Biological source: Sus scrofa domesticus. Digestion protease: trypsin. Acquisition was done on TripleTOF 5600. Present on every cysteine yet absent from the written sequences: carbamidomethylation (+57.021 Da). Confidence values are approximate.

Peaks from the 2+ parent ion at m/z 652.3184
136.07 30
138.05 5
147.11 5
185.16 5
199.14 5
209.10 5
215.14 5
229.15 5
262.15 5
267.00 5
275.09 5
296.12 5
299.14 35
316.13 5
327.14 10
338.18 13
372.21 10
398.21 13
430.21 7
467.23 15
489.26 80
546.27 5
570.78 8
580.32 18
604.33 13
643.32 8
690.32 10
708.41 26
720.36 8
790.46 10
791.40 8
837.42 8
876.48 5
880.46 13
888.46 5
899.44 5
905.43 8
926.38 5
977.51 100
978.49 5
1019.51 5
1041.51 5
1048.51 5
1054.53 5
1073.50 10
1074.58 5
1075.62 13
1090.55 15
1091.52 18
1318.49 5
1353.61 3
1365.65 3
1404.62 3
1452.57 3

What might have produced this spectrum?
YYPGDKIEYR (firm)

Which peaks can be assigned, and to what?
338.18  y2
467.23  y3
580.32  y4
708.41  y5
880.46  y7
977.51  y8
489.26  y8²⁺
570.78  y9²⁺
327.14  b2
837.42  b7
299.14  a2
643.32  prec-H2O²⁺
136.07  imm Y

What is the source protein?
Membrane cofactor protein (LOC100736569, A0A8D1VQH9), residues 63 to 72; number of other genes with the same peptide: 1.

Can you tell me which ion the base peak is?
For m/z 977.51, the assignment is y8: the last 8 residues (PGDKIEYR), charge 1+.

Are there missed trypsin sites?
1 left uncut: after K6.

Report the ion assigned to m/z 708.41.
At m/z 708.41: y5, corresponding to the last 5 residues (KIEYR), charge 1+.